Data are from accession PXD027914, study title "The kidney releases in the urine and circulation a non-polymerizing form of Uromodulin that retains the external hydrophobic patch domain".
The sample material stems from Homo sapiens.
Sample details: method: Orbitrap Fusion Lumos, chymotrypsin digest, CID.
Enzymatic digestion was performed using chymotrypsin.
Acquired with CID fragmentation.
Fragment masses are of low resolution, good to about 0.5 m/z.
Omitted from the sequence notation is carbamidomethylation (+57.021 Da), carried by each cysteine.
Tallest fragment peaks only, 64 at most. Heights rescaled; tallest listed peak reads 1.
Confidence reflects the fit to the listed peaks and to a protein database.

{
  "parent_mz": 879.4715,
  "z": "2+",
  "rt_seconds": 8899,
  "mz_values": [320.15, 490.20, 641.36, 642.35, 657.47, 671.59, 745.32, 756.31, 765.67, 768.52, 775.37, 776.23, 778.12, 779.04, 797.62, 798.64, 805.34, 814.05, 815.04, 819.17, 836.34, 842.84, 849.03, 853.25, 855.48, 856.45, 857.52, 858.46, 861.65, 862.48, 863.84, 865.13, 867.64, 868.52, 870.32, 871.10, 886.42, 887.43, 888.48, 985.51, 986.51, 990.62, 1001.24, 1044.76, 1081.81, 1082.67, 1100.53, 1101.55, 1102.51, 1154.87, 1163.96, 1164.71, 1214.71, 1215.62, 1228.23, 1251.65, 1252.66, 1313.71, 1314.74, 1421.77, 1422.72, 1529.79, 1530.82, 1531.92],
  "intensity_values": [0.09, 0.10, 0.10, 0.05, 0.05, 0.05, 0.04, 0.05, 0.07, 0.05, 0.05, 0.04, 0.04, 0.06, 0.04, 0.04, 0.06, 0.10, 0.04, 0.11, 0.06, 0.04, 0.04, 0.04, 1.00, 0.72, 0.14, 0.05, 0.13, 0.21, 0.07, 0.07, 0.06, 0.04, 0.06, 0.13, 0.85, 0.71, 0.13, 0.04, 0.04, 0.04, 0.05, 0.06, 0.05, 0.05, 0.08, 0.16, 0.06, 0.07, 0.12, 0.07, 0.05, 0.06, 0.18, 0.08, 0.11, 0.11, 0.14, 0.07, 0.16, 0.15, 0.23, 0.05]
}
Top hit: VGPTTLAQEGFLVDTPL
ID confidence: highly likely
Protein: Glutathione hydrolase 6 (GGT6, Q6P531)
Order taken from the database: V1-Q8, G10-F11, D14-T15, P16-L17
Assigned peaks: 657.47 y6; 861.65 y8; 990.62 y9; 768.52 b8; 1101.55 b11; 1214.71 b12; 1313.71 b13; 1529.79 b15; 1100.53 y10-H2O; 1102.51 b11 M+1